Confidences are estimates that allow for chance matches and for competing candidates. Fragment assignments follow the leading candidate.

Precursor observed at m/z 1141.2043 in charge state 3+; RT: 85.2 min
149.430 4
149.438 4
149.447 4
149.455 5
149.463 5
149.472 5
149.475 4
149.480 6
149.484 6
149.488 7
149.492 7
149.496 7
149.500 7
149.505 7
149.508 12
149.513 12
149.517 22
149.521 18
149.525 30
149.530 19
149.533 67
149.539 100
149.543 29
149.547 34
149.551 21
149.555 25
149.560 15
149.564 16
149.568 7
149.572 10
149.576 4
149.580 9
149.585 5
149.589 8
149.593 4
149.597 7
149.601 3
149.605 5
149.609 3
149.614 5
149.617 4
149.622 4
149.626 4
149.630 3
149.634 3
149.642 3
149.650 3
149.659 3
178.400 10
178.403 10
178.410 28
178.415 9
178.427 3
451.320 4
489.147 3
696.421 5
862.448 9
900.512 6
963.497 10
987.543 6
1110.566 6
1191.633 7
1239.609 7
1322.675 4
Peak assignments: {"y1": 451.32, "y4": 696.42, "y6": 900.51, "y7": 987.54, "y9": 1191.63, "y10": 1322.68, "b5": 862.45, "b6": 963.50, "b7": 1110.57, "b8": 1239.61}
Possible sequences: {"[TMTpro]-AEEDLTFEEDDEMAAVMGFSGFGSTK[TMTpro]": "good"}
Modifications: a TMTpro tag on the N-terminus and a TMTpro tag on K26; Calculated mass: 3420.5874 Da; Precursor mass error: +1.1 ppm; Intensity explained: 9%; Bonds covered: 10 of 25; Protein match: Zinc finger matrin-type protein 2 (ZMAT2, Q96NC0); Residues whose order the peaks leave open: A1-L5, E9-V16, G18-F19, G21-F22, G23-T25

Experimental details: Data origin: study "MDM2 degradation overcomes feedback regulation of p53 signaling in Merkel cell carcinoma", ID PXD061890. The sample material stems from Homo sapiens. Protease: trypsin. Recorded with HCD fragmentation (instrument: Orbitrap Fusion Lumos).